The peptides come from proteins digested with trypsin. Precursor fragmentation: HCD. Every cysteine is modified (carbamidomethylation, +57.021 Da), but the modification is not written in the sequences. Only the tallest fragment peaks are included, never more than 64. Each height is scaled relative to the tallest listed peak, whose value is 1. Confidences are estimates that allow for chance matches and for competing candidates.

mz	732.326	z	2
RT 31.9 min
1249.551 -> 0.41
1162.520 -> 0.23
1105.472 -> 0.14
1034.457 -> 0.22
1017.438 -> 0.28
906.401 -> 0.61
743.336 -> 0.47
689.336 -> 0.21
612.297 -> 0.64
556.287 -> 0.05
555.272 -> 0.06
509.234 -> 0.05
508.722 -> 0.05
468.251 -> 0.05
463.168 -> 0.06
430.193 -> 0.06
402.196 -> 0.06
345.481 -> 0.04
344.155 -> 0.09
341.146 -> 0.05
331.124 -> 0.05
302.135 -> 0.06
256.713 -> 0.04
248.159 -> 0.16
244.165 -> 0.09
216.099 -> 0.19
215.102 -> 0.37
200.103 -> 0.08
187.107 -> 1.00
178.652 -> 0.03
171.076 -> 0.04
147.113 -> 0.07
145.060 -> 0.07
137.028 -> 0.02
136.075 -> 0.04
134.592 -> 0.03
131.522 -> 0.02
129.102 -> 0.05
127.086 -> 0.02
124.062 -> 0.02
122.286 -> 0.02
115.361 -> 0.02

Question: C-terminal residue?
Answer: Residue: lysine (K).

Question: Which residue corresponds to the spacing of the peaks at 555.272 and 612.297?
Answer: The gap is 57.025, which matches glycine (G), residue mass 57.021.

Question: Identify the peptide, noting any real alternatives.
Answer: N[Deamidated]VSGAQYMGSGYTK [very high]

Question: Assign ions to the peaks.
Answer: {"147.113": "y1+ +K", "248.159": "y2+ +T", "468.251": "y4+ +GY", "555.272": "y5+ +S", "612.297": "y6+ +G", "743.336": "y7+ +M", "906.401": "y8+ +Y", "1034.457": "y9+ +Q", "1162.520": "y11+ +GA", "1249.551": "y12+ +S", "215.102": "b2+ +N[Deamidated]V", "302.135": "b3+ +S", "430.193": "b5+ +GA", "129.102": "y1-H2O+", "1017.438": "y9-NH3+", "508.722": "y9-H2O++", "341.146": "b4-H2O+", "187.107": "a2+", "402.196": "a5+", "145.060": "int(SG)", "200.103": "int(AQ)", "216.099": "int(SGA)", "344.155": "int(SGAQ)", "136.075": "imm. Y"}